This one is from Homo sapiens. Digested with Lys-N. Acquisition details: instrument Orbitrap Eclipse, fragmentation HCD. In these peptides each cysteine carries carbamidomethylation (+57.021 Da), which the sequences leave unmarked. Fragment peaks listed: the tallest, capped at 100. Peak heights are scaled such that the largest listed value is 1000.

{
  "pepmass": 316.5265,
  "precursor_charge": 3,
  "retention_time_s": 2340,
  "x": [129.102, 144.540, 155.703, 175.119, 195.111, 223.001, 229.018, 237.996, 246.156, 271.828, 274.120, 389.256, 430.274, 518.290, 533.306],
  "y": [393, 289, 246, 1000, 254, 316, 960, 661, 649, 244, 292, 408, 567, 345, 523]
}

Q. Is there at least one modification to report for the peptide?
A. No, none to report.

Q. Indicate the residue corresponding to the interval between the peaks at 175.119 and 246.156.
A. Measured gap 71.037 versus residue mass 71.037: a match to alanine (A).

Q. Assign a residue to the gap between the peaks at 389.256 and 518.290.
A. Spacing 129.034 -> glutamate (E), residue mass 129.043.

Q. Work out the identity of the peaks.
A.
175.119 y1 +R
246.156 y2 +A
430.274 y4 +IA
389.256 b3 +KFI
518.290 b4 +E

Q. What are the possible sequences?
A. KFIEIAAR
Chance of being right: 99%